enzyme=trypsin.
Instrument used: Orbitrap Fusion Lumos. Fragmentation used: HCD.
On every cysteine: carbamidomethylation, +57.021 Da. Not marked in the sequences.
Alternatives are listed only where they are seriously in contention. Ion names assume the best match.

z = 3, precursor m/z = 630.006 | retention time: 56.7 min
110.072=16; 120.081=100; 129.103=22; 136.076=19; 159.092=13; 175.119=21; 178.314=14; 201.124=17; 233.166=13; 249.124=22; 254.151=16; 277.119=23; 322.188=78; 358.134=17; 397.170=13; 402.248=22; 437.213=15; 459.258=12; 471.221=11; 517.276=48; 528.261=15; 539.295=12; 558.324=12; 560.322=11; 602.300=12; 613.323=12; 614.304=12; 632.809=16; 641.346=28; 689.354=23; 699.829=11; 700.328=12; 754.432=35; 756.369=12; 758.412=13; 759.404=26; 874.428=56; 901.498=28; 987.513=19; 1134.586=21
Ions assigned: y1 +R 175.119; y4 +AVG 402.248; y5 +D 517.276; y7 +EI 759.404; y8 +D 874.428; y9 +I 987.513; y10 +F 1134.586; b5 528.261; b6 +I 641.346; b7 +I 754.432; b8 +F 901.498; b3-NH3 254.151; immonium F 120.081
Call: KAAPCIIFIDEIDAVGR
Match probability: 99%
Other candidates: none in contention
Modifications: only the fixed ones
Formula: C84H138N22O25S
Monoisotopic mass: 1886.9924 Da
Bond coverage: 9 of 16
Observed mass: 1886.996 Da
Stretches of unproven order: K1-C5, E11-I12, A14-G16